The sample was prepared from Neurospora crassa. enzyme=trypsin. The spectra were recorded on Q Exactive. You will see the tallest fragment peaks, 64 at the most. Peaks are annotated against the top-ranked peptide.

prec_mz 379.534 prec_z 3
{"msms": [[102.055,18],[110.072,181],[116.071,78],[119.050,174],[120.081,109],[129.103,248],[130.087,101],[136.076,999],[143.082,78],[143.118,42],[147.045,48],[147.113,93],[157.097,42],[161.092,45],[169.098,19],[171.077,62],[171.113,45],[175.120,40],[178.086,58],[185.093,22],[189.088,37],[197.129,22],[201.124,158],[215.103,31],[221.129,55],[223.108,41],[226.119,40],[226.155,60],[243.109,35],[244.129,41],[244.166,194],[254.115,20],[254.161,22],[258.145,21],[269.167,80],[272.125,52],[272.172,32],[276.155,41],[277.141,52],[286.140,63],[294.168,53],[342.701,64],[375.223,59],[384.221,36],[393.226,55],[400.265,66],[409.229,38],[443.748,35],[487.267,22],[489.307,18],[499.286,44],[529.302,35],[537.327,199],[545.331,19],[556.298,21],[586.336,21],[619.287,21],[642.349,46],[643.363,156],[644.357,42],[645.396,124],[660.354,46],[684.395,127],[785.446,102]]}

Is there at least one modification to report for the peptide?
Negative.

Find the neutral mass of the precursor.
1135.580 Da, the result of (m/z minus 1.00728) times 3.

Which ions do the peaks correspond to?
147.113 → y_1 +K
244.166 → y_2 +P
400.265 → y_3 +R
537.327 → y_4 +H
269.167 → y_4 2+
684.395 → y_5 +F
342.701 → y_5 2+
785.446 → y_6 +T
393.226 → y_6 2+
443.748 → y_7 2+ +T
487.267 → y_8 2+ +S
129.103 → y_1-H2O
130.087 → y_1-NH3
226.155 → y_2-H2O
384.221 → y_6-H2O 2+
223.108 → a_2
161.092 → int ST-CO
171.077 → int ST-H2O
189.088 → int ST
254.161 → int RP
294.168 → int HR
110.072 → imm(H)
120.081 → imm(F)
136.076 → imm(Y)

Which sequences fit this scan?
YSTTFHRPK
Certainty: confident

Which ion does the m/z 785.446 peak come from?
The signal at m/z 785.446 is annotated y_6: the last 6 residues (TFHRPK), charge 1+.

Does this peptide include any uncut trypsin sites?
No, none.